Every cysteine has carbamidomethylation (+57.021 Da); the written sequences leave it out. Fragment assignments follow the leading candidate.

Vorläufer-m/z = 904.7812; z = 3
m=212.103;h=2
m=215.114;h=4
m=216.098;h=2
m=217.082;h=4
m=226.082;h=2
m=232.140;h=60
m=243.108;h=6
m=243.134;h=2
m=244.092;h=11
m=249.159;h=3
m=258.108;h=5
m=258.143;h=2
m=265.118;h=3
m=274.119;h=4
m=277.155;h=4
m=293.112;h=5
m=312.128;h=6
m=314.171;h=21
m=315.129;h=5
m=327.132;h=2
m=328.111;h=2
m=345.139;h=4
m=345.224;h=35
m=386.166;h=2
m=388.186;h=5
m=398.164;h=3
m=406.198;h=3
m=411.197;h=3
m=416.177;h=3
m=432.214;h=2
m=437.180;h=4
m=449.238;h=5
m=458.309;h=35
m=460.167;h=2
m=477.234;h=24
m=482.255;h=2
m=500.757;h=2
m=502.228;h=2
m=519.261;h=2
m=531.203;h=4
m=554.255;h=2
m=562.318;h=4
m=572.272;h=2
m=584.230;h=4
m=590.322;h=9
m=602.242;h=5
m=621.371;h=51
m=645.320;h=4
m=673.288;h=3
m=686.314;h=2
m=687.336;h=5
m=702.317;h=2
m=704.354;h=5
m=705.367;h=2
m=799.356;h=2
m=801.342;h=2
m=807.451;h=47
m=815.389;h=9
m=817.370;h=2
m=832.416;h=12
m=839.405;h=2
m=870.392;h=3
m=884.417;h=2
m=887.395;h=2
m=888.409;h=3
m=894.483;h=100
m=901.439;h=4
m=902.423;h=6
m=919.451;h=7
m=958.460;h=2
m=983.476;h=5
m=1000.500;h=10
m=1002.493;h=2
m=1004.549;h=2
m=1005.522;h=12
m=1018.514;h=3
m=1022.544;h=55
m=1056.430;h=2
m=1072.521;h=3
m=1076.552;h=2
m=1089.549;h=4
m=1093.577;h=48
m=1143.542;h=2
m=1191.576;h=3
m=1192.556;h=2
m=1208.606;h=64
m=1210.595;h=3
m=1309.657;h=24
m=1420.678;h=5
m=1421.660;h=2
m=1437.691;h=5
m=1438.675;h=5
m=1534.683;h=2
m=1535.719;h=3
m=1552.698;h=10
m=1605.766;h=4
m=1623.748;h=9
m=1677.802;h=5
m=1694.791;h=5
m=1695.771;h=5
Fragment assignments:
215.114 → y2-NH3+
216.098 → internal QS
217.082 → internal TD
232.140 → y2+
243.108 → internal NQ
243.134 → internal IE
244.092 → internal DQ
249.159 → internal YL-CO
258.108 → internal AAD
258.143 → internal SVA
265.118 → internal EY-CO
274.119 → internal SW
277.155 → internal YL
293.112 → internal EY
314.171 → b3+
315.129 → internal ADQ
327.132 → internal DQT-H2O
345.139 → internal DQT
345.224 → y3+
386.166 → internal AADQ
388.186 → internal IEY-H2O
406.198 → internal IEY
416.177 → internal ADQT
437.180 → internal SWY
449.238 → a4+
458.309 → y4+
460.167 → internal DQTD
477.234 → b4+
590.322 → b5+
621.371 → y5+
687.336 → b6-NH3+
704.354 → b6+
807.451 → y6+
815.389 → b7-NH3+
832.416 → b7+
839.405 → y15-NH3++
894.483 → y7+
901.439 → b8-H2O+
902.423 → b8-NH3+
919.451 → b8+
1000.500 → b9-H2O+
1005.522 → y8-NH3+
1018.514 → b9+
1022.544 → y8+
1072.521 → b10-NH3+
1076.552 → y9-NH3+
1089.549 → b10+
1093.577 → y9+
1191.576 → y10-NH3+
1208.606 → y10+
1309.657 → y11+
1420.678 → y12-NH3+
1535.719 → y13-NH3+
1605.766 → y14-H2O+
1677.802 → y15-NH3+
Leading candidate: AIEYLNQSVAADQTDAQSWYLLGR 0.99
Modified residues: none; Calculated mass: 2711.3191 Da; Error: +1.0 ppm; Matched intensity: 84%; Organism: Sordaria macrospora; Observed mass: 2711.322 Da; Stretches of unproven order: A1-E3, A11-Q13, G23-R24

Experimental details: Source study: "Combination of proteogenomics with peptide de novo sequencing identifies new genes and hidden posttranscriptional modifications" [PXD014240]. The sample was obtained from Sordaria macrospora. Experimental condition: strain: R19027 (wild type); genotype: wild type; genome: PRJNA391581; material: mycelium; time: 7 days; medium: BMM liquid medium; method: trypsin digestion, pH 8. The protease used was trypsin.